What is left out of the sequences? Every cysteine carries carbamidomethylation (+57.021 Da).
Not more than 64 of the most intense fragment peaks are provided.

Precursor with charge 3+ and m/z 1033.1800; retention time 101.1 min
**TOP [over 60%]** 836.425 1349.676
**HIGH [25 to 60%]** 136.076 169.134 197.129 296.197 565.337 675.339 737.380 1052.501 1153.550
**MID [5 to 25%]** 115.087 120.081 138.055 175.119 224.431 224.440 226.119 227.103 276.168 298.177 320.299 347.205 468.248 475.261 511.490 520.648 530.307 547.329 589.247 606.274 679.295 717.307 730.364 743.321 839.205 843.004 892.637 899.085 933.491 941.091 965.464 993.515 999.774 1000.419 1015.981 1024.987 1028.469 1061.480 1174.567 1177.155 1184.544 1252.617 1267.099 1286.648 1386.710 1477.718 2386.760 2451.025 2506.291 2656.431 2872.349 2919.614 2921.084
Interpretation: PVVPTAPELQPSTSTDQPVTSEPTYQATR (firm, 99%)
Modifications: none
Elemental formula: C134H213N35O49
Monoisotopic mass: 3096.5251 Da
Mass error: -2.2 ppm
Explained intensity: 68%
Backbone bonds with an ion: 14 of 28
Order not shown by the fragments: P1-V2, P4-A6, P7-D16, P23-Y25
Ion assignments:
| m/z | ion |
|---|---|
| 136.076 | Imm-Y |
| 169.134 | a2 |
| 175.119 | y1 |
| 197.129 | b2 |
| 226.119 | QP internal |
| 227.103 | PE internal |
| 276.168 | y2 |
| 296.197 | b3 |
| 298.177 | VPT internal |
| 347.205 | y3 |
| 468.248 | PELQ internal |
| 475.261 | y4 |
| 547.329 | b6-H2O |
| 565.337 | b6 |
| 589.247 | PSTSTD internal |
| 675.339 | y12^2 |
| 730.364 | y13-H2O^2 |
| 836.425 | y7 |
| 965.464 | y8 |
| 1024.987 | y19-NH3^2 |
| 1052.501 | y9 |
| 1153.550 | y10 |
| 1252.617 | y11 |
| 1267.099 | y23^2 |
| 1349.676 | y12 |
| 1386.710 | b14-H2O |
| 1477.718 | y13 |

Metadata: The sample comes from Homo sapiens. Recorded for this sample: strain: K562; material: nuclear fraction; extract: total protein; method: nanoLC-MS/MS Q Exactive Plus, data-dependent. Fragmentation | HCD.